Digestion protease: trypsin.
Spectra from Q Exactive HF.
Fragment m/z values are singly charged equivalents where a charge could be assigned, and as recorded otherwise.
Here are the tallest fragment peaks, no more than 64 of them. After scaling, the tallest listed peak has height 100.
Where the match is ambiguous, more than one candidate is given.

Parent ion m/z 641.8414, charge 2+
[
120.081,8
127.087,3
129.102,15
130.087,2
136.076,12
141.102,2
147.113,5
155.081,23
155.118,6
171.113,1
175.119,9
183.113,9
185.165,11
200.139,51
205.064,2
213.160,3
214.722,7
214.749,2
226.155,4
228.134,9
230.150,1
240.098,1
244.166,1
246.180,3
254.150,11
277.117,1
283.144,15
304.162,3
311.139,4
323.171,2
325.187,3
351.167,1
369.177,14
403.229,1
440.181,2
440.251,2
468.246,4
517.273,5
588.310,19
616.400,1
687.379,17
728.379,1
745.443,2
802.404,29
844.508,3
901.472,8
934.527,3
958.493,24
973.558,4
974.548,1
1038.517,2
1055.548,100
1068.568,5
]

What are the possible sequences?
NLPGVDVANVER
Confidence: 0.99
Also possible: nothing close

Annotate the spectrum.
1055.548 [y10] | 200.139 [a2] | 802.404 [y7] | 958.493 [y9] | 155.081 [int PG] | 588.310 [y5] | 687.379 [y6] | 369.177 [int PGVD] | 254.150 [int PGV] | 175.119 [y1] | 228.134 [b2] | 901.472 [y8] | 517.273 [y4] | 468.246 [int PGVDV] | 127.087 [int PG-CO] | 325.187 [b3] | 304.162 [y2] | 1038.517 [y10-NH3] | 403.229 [y3] | 171.113 [int VA]